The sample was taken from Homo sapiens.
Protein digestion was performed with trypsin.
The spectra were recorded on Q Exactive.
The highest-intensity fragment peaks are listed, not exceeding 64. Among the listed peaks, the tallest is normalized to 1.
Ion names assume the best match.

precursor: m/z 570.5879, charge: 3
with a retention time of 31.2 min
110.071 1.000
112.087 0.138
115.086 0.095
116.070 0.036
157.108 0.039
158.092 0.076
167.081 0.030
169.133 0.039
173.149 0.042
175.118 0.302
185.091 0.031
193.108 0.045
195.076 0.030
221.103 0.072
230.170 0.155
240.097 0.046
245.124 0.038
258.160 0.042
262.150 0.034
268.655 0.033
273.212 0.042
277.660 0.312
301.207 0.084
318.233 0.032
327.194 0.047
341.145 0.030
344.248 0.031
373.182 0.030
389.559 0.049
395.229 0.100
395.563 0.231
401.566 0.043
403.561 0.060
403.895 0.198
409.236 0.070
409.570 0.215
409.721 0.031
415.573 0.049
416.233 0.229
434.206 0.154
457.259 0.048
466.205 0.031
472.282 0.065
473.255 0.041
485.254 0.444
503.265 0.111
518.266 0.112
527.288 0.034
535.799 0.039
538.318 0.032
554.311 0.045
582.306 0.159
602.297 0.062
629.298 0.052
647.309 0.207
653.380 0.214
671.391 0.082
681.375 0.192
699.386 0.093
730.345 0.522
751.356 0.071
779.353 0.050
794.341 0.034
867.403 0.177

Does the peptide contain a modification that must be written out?
Yes, namely a TMT 6/10/11-plex tag on the N-terminus, phosphorylation on S3 and oxidation on M7.

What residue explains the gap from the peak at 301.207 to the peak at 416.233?
With a residue mass of 115.027, aspartate (D) matches the gap of 115.026.

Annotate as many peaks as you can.
y1 +R = 175.12, y2 +S = 262.15, y4 +QQ = 518.27, y5 +E = 647.31, y6 +M[Oxidation] = 794.34, y7 2+ +H = 466.21, b1 +[TMT6plex]-A = 301.21, b2 +D = 416.23, b5 +S[Phospho]PV = 779.35, y1-H2O = 157.11, y1-NH3 = 158.09, y2-NH3 = 245.12, y3-NH3 = 373.18, y5-H2O = 629.30, y6-CH4SO = 730.35, y7-CH4SO = 867.40, y7-CH4SO 2+ = 434.21, b3-H3PO4 = 485.25, b4-H3PO4 = 582.31, b5-H3PO4 = 681.38, b6-H3PO4 2+ = 409.72, a1 = 273.21, a5 = 751.36, Imm-H = 110.07, Imm-R-NH3 = 112.09, cleaved tag = 230.17

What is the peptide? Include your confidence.
1. [TMT6plex]-ADS[Phospho]PVHM[Oxidation]EQQSR | secure

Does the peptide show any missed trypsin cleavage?
Missed cleavages: none.

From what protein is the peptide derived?
Mediator of RNA polymerase II transcription subunit 26 (MED26, O95402), residues 445 to 456.

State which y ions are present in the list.
y1, y2, y4, y5, y6 and y7.

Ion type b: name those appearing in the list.
b1, b2 and b5.